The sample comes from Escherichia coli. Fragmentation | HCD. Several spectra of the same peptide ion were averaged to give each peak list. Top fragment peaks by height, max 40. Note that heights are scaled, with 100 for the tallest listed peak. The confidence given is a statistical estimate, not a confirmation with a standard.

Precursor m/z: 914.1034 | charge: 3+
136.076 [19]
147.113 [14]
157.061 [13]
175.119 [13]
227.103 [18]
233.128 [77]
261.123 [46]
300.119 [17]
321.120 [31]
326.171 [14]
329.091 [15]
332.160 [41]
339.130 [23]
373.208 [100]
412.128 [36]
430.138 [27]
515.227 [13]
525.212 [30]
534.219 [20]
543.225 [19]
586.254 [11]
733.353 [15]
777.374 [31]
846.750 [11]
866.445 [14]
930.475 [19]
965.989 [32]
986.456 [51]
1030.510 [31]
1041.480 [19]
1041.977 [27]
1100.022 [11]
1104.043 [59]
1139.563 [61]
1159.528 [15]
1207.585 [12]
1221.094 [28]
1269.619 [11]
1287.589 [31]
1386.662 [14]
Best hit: SDPYAFEAQMRPETASLIC[Carbamidomethyl]SLPEK (90%)
Monoisotopic mass: 2739.2884 Da | Explained intensity: 58% | Bond coverage: 11 of 23 | Order not shown by the fragments: S1-D2, M10-I18, C19-L21, P22-E23
Interpreted peaks: 373.208 -> y3; 233.128 -> internal-PY-CO; 1139.563 -> y20(2+); 1104.043 -> y19(2+); 261.123 -> internal-PY; 332.160 -> internal-PYA; 965.989 -> y17(2+); 1030.510 -> y18(2+); 1221.094 -> y21(2+); 534.219 -> b5; 136.076 -> imm. Y; 930.475 -> y16(2+); 227.103 -> internal-PE; 300.119 -> b3; 733.353 -> y6; 147.113 -> y1; 866.445 -> y15(2+); 846.750 -> y22(3+); 1269.619 -> y22(2+)